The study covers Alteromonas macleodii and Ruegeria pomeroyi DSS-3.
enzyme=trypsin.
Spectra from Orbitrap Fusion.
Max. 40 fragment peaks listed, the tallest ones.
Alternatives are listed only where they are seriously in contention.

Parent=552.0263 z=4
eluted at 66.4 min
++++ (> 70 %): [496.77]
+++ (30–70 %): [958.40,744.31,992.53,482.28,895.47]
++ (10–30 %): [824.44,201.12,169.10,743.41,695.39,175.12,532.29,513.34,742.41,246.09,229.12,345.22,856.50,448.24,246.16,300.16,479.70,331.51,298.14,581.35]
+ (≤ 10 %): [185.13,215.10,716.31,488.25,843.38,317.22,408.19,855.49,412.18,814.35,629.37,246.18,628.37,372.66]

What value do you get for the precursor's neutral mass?
Subtract 1.00728 from the m/z and multiply the result by 4: 2204.076 Da.

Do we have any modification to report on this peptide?
Yes, record carbamidomethylation on C3.

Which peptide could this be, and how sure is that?
GSC[Carbamidomethyl]RGPEVDIAAPAENVHVAR - firm

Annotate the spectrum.
496.77 [y9++] | 958.40 [b9+] | 744.31 [b7+] | 992.53 [y9+] | 482.28 [y4+] | 895.47 [y8+] | 824.44 [y7+] | 201.12 [EV-CO internal] | 169.10 [AP internal] | 695.39 [y6+] | 175.12 [y1+] | 532.29 [y10++] | 229.12 [EV internal] | 345.22 [y3+] | 448.24 [y8++] | 246.16 [y2+] | 300.16 [DIA internal] | 479.70 [b9++] | 331.51 [y9+++] | 298.14 [PAE internal] | 581.35 [y5+] | 185.13 [IA internal] | 215.10 [VD internal] | 716.31 [a7+] | 488.25 [y9-NH3++] | 843.38 [b8+] | 412.18 [PAEN internal] | 372.66 [b7++]
Apparently also in the isolation window: GGMLNDPVAVK [z=2] - 246.09 [b3+] | 246.18 [y2+] | 317.22 [y3+] | 513.34 [y5+] | 628.37 [y6+] | 742.41 [y7+] | 855.49 [y8+]